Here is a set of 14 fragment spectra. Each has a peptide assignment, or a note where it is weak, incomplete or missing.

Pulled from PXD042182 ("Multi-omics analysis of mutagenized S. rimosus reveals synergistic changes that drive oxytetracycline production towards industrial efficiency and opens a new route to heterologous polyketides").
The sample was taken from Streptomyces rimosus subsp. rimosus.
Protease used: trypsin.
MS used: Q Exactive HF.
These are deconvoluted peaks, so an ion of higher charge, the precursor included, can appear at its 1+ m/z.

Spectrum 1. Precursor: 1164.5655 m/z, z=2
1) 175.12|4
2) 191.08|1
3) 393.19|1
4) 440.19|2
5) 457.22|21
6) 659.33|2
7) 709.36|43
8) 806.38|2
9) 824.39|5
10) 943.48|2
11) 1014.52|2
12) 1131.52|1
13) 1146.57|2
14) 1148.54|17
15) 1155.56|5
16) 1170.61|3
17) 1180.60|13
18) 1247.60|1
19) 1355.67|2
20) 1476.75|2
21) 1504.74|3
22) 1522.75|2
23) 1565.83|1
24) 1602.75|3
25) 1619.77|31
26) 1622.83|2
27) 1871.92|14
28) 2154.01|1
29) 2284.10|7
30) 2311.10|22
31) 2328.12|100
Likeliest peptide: RGQDGTFTVADVGSLN[Deamidated]GTYVNR
How sure: 0.90
Modifications: deamidation on N16
Monoisotopic mass: 2327.1142 Da
Error: +1.0 ppm
Fragment matches: y1 (175.12), y6 (709.36), y7 (824.39), y11 (1180.60), y18 (1871.92), b4 (457.22), b11 (1148.54), b12 (1247.60), b15 (1504.74), b16 (1619.77), b21 (2154.01), y7-H2O (806.38), b4-NH3 (440.19), b11-NH3 (1131.52), b16-NH3 (1602.75), a15 (1476.75), parent-H2O 2+ (1155.56), parent (2328.12)

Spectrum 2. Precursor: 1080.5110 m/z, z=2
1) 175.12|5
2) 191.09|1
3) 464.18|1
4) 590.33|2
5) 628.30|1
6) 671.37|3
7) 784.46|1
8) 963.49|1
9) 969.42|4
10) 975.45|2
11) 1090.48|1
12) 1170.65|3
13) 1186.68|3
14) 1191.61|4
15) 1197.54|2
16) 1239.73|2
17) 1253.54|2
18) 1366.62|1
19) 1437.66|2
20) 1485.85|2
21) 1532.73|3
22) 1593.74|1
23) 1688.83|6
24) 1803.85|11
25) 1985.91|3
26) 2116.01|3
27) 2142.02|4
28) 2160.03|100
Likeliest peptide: AAVDDRPEDVEWITTATDR
How sure: 0.90
Modifications: none
Monoisotopic mass: 2159.0131 Da
Error: -2.6 ppm
Fragment matches: y1 (175.12), y8 (963.49), y10 (1191.61), y13 (1532.73), y14 (1688.83), y15 (1803.85), b6 (628.30), b9 (969.42), b11 (1197.54), b18 (1985.91), parent (2160.03)

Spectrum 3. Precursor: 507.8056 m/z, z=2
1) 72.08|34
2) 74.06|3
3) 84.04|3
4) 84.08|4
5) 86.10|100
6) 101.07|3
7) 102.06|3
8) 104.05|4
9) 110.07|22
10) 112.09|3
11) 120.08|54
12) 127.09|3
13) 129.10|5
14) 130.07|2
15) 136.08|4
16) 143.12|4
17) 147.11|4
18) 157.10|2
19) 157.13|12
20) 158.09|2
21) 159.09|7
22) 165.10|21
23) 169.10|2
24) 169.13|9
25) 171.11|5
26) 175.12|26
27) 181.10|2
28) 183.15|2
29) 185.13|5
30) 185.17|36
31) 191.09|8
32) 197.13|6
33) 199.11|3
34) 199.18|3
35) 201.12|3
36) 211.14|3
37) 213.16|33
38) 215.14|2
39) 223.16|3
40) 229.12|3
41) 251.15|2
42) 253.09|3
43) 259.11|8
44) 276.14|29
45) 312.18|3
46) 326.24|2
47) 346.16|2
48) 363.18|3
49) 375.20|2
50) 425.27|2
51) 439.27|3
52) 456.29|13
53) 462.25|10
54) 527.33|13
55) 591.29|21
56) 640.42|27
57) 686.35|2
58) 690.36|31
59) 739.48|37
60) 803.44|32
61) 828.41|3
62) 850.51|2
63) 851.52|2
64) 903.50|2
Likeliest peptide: FQVLAPLAR
How sure: 0.90
Modifications: none
Monoisotopic mass: 1013.6022 Da
Error: -5.5 ppm
Fragment matches: y1 (175.12), y4 (456.29), y5 (527.33), y6 (640.42), y7 (739.48), b2 (276.14), b3 (375.20), y1-NH3 (158.09), y4-NH3 (439.27), y8-NH3 (850.51), b2-NH3 (259.11), int(LA-CO) (157.13), int(AP) (169.10), int(PL-CO) (183.15), int(LA) (185.13), int(VL-CO) (185.17), int(PL) (211.14), int(VL) (213.16), imm V (72.08), imm Q-NH3 (84.04), imm L/I (86.10), imm Q (101.07), imm R-NH3 (112.09), imm F (120.08), y8-NH3 13C (851.52)

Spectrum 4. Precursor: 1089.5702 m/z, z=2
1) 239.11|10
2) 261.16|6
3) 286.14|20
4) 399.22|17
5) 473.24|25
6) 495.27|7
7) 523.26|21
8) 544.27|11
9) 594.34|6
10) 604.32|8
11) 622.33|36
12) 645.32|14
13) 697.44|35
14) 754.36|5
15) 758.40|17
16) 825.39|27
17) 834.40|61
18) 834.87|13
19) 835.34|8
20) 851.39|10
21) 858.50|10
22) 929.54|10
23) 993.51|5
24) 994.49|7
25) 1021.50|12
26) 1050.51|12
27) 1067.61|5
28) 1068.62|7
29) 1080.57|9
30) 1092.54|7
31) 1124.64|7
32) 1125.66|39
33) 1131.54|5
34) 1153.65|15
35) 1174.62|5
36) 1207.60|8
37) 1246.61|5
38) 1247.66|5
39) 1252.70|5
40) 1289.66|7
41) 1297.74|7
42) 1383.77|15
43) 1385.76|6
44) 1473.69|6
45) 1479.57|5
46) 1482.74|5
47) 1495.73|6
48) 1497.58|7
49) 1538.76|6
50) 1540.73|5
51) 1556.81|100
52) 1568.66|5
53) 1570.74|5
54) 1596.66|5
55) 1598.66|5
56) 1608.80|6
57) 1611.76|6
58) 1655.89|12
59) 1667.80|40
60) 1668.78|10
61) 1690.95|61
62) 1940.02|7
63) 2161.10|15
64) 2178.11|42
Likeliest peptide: HTANVVPGIDFTNDPLLQAR
How sure: 0.85
Modifications: none
Monoisotopic mass: 2177.1229 Da
Error: +1.3 ppm
Fragment matches: y6 (697.44), y10 (1174.62), y11 (1289.66), y11 2+ (645.32), y14 (1556.81), y15 (1655.89), y18 (1940.02), b2 (239.11), b5 (523.26), b6 (622.33), b6-H2O (604.32), b8-H2O (758.40), b19-H2O 2+ (993.51), a5 (495.27), a6 (594.34), parent-H2O 2+ (1080.57), int(GID) (286.14)

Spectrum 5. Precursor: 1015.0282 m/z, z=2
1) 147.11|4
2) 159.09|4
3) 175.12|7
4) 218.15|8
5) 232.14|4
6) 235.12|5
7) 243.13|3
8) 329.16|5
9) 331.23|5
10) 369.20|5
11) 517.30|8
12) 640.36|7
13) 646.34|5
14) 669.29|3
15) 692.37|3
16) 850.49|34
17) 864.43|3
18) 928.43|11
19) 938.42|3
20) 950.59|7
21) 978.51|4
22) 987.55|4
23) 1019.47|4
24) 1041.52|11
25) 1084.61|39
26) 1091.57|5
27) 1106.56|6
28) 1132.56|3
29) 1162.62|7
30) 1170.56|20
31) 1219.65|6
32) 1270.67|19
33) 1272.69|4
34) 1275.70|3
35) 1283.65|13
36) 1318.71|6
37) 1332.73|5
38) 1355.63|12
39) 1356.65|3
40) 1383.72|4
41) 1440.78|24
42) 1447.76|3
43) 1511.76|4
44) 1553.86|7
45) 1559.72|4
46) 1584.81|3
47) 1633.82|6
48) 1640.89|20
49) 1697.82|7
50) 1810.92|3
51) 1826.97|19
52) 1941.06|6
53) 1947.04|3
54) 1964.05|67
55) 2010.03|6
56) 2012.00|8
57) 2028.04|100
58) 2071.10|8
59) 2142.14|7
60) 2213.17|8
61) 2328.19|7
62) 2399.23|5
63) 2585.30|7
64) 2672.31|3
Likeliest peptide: RGDNAPM[Oxidation]AVIELVEGEIAK picked at isotope +1
How sure: 0.99
Modifications: oxidation on M7
Monoisotopic mass: 2027.0357 Da
Fragment matches: y1 (147.11), y2 (218.15), y3 (331.23), y5 (517.30), y6 (646.34), b3 (329.16), b9 (928.43), b10 (1041.52), b11 (1170.56), b12 (1283.65), b14 (1511.76), b16 (1697.82), b17 (1810.92), b9-CH4SO (864.43), b11-CH4SO (1106.56), b12-CH4SO (1219.65), b13-CH4SO (1318.71), b14-CH4SO (1447.76), b16-CH4SO (1633.82), parent (2028.04)

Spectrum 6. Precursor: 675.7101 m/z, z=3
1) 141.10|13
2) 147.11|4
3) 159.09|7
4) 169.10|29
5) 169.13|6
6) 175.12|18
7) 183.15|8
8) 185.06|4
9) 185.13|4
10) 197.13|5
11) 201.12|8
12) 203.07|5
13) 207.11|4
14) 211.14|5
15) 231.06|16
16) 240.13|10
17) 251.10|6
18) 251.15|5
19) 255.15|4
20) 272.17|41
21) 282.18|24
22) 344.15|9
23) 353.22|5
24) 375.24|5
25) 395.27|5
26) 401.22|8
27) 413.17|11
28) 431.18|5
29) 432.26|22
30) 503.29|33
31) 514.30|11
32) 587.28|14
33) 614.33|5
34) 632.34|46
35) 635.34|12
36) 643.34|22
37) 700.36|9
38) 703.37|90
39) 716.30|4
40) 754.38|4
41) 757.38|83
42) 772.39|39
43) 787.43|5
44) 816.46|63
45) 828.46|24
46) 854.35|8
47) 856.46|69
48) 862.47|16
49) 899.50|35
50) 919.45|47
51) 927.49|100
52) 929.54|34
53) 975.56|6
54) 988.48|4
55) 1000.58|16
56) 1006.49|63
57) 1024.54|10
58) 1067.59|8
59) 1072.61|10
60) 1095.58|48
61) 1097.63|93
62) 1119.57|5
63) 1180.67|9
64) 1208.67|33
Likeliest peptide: RTAEELGVAPALLAEAGTVR picked at isotope +1
How sure: 0.99
Modifications: none
Monoisotopic mass: 2023.1062 Da
Fragment matches: y1 (175.12), y3 (375.24), y4 (432.26), y5 (503.29), y6 (632.34), y7 (703.37), y8 (816.46), y9 (929.54), y10 (1000.58), y11 (1097.63), b5 (587.28), b6 (700.36), b7 (757.38), b8 (856.46), b9 (927.49), b10 (1024.54), b11 (1095.58), b12 (1208.67), y6-H2O (614.33), a8 (828.46), a9 (899.50), a11 (1067.59), a12 (1180.67), int(AP-CO) (141.10), int(AP) (169.10), int(AL) (185.13), int(TV) (201.12), int(APA) (240.13), int(PAL) (282.18), int(APAL) (353.22), int(PALL) (395.27), int(TAEE) (431.18)

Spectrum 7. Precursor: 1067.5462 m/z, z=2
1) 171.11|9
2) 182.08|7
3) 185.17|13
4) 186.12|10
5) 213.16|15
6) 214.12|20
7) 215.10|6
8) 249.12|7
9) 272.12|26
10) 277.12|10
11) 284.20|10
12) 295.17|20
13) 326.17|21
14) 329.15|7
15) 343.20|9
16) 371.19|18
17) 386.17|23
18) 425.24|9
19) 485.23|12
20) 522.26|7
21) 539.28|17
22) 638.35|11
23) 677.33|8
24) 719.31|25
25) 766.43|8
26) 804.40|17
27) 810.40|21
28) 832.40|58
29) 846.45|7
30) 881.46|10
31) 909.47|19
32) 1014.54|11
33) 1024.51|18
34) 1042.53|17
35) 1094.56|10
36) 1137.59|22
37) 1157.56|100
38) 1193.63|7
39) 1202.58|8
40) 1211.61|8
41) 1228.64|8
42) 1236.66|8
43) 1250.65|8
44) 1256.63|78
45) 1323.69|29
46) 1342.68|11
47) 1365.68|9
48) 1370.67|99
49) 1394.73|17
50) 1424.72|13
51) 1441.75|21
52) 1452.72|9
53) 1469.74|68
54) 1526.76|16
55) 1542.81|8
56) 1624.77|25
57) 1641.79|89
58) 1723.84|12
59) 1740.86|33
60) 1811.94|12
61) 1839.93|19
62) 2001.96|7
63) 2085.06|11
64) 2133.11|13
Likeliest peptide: FEDGNRLPLDVNVGDVVLY
How sure: 0.99
Modifications: none
Monoisotopic mass: 2133.0742 Da
Error: +1.7 ppm
Fragment matches: y1 (182.08), y2 (295.17), b2 (277.12), b6 (719.31), b7 (832.40), b9 (1042.53), b10 (1157.56), b11 (1256.63), b12 (1370.67), b13 (1469.74), b14 (1526.76), b15 (1641.79), b16 (1740.86), b17 (1839.93), b12-NH3 2+ (677.33), b13-NH3 (1452.72), b15-NH3 (1624.77), b16-NH3 (1723.84), a2 (249.12), a7 (804.40), a9 (1014.54), a11 (1228.64), a12 (1342.68), a13 (1441.75), a17 (1811.94), int(VL-CO) (185.17), int(VN-CO) (186.12), int(VL) (213.16), int(VN) (214.12), int(DV) (215.10), int(VGD) (272.12), int(PLD) (326.17), int(DVN) (329.15), int(VGDV) (371.19), int(NVGD) (386.17), int(PLDV) (425.24), int(PLDVN) (539.28), int(PLDVNV) (638.35)

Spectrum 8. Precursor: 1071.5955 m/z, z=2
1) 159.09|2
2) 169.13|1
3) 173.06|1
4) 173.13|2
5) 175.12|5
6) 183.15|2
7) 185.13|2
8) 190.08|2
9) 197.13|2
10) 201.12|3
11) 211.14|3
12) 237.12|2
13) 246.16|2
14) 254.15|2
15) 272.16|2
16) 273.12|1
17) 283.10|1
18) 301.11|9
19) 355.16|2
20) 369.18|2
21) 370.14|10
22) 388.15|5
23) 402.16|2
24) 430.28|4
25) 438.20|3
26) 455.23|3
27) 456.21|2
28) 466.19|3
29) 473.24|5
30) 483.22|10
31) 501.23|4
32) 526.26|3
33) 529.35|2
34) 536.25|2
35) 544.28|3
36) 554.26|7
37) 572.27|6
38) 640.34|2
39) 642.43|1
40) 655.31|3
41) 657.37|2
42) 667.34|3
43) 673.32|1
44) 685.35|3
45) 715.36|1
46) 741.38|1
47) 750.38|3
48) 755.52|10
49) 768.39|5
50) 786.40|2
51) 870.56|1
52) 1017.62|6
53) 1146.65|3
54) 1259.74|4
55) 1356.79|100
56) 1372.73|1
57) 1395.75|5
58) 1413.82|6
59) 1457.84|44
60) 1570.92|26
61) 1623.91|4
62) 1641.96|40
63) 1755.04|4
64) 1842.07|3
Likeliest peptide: N[Deamidated]GQSIALTPLEFDLLVALAR
How sure: 0.98
Modifications: deamidation on N1
Monoisotopic mass: 2141.1732 Da
Error: +1.5 ppm
Fragment matches: y1 (175.12), y2 (246.16), y4 (430.28), y5 (529.35), y6 (642.43), y7 (755.52), y9 (1017.62), y10 (1146.65), y11 (1259.74), y12 (1356.79), y13 (1457.84), y14 (1570.92), y15 (1641.96), y16 (1755.04), y17 (1842.07), b2 (173.06), b3 (301.11), b4 (388.15), b5 (501.23), b6 (572.27), b7 (685.35), b8 (786.40), b3-H2O (283.10), b4-H2O (370.14), b5-H2O (483.22), b6-H2O (554.26), b7-H2O (667.34), b8-H2O (768.39), a3 (273.12), a5 (473.24), a6 (544.28), int(SI-CO) (173.13), int(PL-CO) (183.15), int(IA) (185.13), int(SI) (201.12), int(PL) (211.14), int(SIA-H2O) (254.15), int(SIA) (272.16), int(PLEFDL) (715.36)

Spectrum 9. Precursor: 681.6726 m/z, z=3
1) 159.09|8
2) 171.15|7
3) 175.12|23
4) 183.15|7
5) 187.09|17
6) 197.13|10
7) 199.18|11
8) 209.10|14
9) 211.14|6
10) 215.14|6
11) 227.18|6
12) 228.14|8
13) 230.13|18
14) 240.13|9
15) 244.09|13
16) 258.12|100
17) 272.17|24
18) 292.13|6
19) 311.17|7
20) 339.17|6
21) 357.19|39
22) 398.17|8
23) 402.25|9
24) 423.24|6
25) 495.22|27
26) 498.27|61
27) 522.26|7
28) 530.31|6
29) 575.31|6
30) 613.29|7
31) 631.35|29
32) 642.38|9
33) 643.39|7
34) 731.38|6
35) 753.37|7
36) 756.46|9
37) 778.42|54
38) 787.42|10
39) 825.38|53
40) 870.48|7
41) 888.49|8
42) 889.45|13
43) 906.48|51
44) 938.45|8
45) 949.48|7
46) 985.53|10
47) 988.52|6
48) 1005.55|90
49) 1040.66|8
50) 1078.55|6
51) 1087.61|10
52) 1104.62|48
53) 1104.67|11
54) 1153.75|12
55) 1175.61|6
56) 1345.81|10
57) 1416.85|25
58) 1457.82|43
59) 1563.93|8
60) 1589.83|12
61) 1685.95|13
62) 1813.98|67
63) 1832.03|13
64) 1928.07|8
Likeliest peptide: ENLLGGPPPTELPDDPEPR
How sure: 0.90
Modifications: none
Monoisotopic mass: 2041.9956 Da
Error: +0.2 ppm
Fragment matches: y1 (175.12), y2 (272.17), y4 (498.27), y5 (613.29), y7 (825.38), y8 (938.45), b2 (244.09), b8 (778.42), b3-H2O (339.17), int(LGG) (228.14), int(PPPTE) (522.26)

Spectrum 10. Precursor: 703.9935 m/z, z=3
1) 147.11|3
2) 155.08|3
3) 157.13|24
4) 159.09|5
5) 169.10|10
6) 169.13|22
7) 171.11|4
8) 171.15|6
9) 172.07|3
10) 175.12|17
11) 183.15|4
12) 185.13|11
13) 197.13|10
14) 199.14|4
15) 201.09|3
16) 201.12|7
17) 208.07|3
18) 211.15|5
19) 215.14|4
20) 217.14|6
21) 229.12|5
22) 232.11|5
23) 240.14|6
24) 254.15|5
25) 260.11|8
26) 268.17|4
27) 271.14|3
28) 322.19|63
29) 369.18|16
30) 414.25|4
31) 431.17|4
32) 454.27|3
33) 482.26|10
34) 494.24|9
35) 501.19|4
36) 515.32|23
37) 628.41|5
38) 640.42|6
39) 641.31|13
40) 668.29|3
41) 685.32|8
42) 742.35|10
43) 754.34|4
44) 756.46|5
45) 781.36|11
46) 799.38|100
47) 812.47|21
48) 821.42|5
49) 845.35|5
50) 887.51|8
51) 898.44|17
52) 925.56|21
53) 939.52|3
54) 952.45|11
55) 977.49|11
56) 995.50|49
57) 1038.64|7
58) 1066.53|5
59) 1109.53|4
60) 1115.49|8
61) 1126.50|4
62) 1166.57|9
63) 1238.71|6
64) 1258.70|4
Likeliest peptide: ALGN[Deamidated]DNVC[Carbamidomethyl]VGNPVGTFGDFR
How sure: 0.60
Alternatives: ALGNDN[Deamidated]VC[Carbamidomethyl]VGNPVGTFGDFR (0.35)
Fragment matches, assuming the first: y1 (175.12), y2 (322.19), y4 (494.24), y5 (641.31), y6 (742.35), y7 (799.38), y8 (898.44), y9 (995.50), y10 (1109.53), y11 (1166.57), b2 (185.13), b7 (685.32), b8 (845.35), b11 (1115.49), y7-H2O (781.36), y9-H2O (977.49), b7-NH3 (668.29), a2 (157.13), int(PV-CO) (169.13), int(LG) (171.11), int(GN) (172.07), int(PV) (197.13), int(VC[Carbamidomethyl]-CO) (232.11), int(PVG) (254.15), int(VC[Carbamidomethyl]) (260.11), int(VGN) (271.14), int(C[Carbamidomethyl]VGN) (431.17)

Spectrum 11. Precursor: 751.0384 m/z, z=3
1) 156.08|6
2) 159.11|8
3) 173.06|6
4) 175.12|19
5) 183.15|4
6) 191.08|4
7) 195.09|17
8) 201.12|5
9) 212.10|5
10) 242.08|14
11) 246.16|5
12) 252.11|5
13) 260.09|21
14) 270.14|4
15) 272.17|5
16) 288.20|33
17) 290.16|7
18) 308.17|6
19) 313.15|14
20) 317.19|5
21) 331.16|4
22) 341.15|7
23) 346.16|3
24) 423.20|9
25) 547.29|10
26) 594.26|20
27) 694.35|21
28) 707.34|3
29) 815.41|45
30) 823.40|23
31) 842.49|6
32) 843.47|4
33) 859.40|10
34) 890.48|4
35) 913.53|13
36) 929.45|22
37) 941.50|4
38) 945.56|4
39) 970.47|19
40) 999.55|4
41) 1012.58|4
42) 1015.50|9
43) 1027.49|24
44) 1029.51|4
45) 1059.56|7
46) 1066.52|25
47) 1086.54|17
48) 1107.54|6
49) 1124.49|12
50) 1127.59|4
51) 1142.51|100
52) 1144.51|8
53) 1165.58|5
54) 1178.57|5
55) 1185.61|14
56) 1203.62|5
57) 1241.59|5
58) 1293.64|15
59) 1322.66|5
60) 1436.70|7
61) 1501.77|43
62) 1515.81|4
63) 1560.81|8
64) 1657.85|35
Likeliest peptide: HGLN[Deamidated]GNPPAVGAVHNPWEDLR
How sure: 0.98
Modifications: deamidation on N4
Monoisotopic mass: 2250.0930 Da
Error: +0.2 ppm
Fragment matches: y1 (175.12), y2 (288.20), y6 (815.41), y7 (929.45), y8 (1066.52), y9 (1165.58), y11 (1293.64), y14 (1560.81), y15 (1657.85), b2 (195.09), b3 (308.17), b4 (423.20), b4 2+ (212.10), b6 (594.26), b7 2+ (346.16), b9 (859.40), b11 (1015.50), b12 (1086.54), b13 (1185.61), b14 (1322.66), b15 (1436.70), b3-H2O (290.16), int(N[Deamidated]G) (173.06), int(HN) (252.11)

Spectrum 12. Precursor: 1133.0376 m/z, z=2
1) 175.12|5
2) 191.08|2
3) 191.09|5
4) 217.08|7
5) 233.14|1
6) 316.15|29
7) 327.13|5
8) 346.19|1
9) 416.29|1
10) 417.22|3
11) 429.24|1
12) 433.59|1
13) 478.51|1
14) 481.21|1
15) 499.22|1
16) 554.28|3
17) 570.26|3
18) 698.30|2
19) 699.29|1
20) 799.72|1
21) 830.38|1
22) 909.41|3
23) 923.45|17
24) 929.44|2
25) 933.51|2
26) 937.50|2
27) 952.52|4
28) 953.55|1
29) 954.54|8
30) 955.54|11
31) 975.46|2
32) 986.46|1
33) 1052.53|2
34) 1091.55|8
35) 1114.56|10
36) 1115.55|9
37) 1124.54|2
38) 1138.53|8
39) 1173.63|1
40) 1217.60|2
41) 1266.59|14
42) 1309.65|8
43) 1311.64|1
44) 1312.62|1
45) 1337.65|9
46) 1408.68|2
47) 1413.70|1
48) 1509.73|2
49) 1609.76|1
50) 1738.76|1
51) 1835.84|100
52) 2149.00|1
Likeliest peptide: TDVIPGGDTAAGAGGTPSGGAHAGGGR picked at isotope +1
How sure: 0.99
Modifications: none
Monoisotopic mass: 2263.0577 Da
Fragment matches: y1 (175.12), y4 (346.19), y5 (417.22), y6 (554.28), y11 (923.45), y14 (1138.53), y16 (1266.59), y17 (1337.65), y18 (1408.68), y19 (1509.73), y22 (1738.76), y23 (1835.84), b2 (217.08), b3 (316.15), b4 (429.24), int(PGGD) (327.13)

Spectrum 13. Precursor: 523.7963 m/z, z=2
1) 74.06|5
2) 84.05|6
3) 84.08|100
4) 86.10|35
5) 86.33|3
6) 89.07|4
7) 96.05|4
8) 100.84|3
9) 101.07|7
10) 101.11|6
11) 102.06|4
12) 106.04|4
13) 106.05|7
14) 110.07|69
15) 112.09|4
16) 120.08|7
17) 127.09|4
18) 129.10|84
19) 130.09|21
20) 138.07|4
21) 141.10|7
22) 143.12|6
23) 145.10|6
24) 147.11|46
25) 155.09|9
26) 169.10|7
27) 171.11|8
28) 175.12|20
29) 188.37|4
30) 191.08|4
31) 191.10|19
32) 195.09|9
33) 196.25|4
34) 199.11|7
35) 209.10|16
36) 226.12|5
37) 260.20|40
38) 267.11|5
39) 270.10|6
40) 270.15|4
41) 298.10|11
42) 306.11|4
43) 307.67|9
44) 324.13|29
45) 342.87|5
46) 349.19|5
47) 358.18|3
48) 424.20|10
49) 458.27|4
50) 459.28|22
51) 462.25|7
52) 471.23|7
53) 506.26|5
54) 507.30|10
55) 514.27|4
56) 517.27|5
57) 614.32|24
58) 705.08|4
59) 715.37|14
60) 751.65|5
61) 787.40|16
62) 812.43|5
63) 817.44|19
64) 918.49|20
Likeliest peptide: KTGAQVSDIK
How sure: 0.99
Modifications: none
Monoisotopic mass: 1045.5768 Da
Error: +1.2 ppm
Fragment matches: y1 (147.11), y2 (260.20), y4 (462.25), y8 (817.44), y9 (918.49), b8 (787.40), y1-H2O (129.10), y1-NH3 (130.09), b3-NH3 (270.15), a1 (101.11), int(TGAQ) (358.18), imm T (74.06), imm Q-NH3 (84.05), imm K-NH3 (84.08), imm L/I (86.10), imm Q (101.07)

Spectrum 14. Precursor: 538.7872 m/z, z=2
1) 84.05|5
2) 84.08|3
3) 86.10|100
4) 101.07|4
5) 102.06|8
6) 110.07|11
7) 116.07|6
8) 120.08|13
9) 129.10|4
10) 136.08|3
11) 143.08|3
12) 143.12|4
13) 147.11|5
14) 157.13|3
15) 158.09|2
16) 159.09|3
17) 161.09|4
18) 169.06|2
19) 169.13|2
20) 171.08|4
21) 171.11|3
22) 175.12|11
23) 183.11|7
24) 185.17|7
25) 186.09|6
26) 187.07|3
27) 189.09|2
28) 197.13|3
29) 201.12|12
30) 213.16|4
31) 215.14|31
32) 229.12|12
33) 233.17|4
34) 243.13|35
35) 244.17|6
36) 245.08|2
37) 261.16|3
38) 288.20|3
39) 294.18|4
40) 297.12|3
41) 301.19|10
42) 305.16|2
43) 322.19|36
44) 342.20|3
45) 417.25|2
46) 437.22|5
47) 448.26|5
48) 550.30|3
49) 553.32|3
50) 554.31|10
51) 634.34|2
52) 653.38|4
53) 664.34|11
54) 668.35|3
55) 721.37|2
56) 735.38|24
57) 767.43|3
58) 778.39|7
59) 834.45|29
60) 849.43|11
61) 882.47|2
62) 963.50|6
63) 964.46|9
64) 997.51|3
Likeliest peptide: LEVANLDFR
How sure: 0.90
Modifications: none
Monoisotopic mass: 1075.5662 Da
Error: -5.9 ppm
Fragment matches: y1 (175.12), y2 (322.19), y3 (437.22), y4 (550.30), y5 (664.34), y6 (735.38), y7 (834.45), y8 (963.50), b2 (243.13), b3 (342.20), y1-NH3 (158.09), y2-NH3 (305.16), a2 (215.14), int(VA-CO) (143.12), int(VA) (171.11), int(AN) (186.09), int(EV-CO) (201.12), int(EV) (229.12), imm E-H2O (84.05), imm L/I (86.10), imm E (102.06), imm F (120.08)